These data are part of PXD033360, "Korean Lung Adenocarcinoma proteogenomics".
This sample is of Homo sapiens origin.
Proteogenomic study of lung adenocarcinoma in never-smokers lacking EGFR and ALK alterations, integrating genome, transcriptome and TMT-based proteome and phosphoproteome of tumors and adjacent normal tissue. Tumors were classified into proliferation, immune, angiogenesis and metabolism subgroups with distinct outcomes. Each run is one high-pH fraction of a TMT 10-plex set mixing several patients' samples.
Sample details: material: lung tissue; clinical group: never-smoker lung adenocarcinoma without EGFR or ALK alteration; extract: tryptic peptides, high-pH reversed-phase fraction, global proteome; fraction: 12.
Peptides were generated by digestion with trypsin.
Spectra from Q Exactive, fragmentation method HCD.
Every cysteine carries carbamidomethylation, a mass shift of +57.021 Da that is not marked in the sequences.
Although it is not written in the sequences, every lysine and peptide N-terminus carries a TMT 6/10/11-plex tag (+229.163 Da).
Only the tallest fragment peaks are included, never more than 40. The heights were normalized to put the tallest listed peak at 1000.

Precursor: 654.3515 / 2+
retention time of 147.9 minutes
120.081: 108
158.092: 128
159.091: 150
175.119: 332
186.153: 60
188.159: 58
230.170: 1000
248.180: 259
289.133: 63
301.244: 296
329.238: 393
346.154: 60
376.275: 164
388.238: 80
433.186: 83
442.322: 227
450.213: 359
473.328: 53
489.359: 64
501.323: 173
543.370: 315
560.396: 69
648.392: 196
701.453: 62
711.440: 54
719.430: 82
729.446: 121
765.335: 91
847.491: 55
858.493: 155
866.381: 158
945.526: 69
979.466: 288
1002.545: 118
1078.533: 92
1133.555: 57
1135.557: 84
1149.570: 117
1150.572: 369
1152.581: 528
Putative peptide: VLTWESGMR, 99%
Formula: C55[13C]4H95N14[15N]O16S
Intensity explained: 63%
Bonds covered: 8 of 8
Observed mass: 1306.688 Da
Fragment matches:
120.081: 108 ?
158.092: 128 y1-17
159.091: 150 immonium W
175.119: 332 y1
186.153: 60 ?
188.159: 58 ?
230.170: 1000 whole tag
248.180: 259 ?
289.133: 63 y2-17
301.244: 296 a1
329.238: 393 b1
346.154: 60 y3-17
376.275: 164 ?
388.238: 80 ?
433.186: 83 y4-17
442.322: 227 b2
450.213: 359 y4
473.328: 53 ?
489.359: 64 ?
501.323: 173 ?
543.370: 315 b3
560.396: 69 ?
648.392: 196 ?
701.453: 62 a4
711.440: 54 b4-18
719.430: 82 ?
729.446: 121 b4
765.335: 91 y6
847.491: 55 ?
858.493: 155 b5
866.381: 158 y7
945.526: 69 b6
979.466: 288 y8
1002.545: 118 b7
1078.533: 92 ?
1133.555: 57 ?
1135.557: 84 ?
1149.570: 117 ?
1150.572: 369 ?
1152.581: 528 ?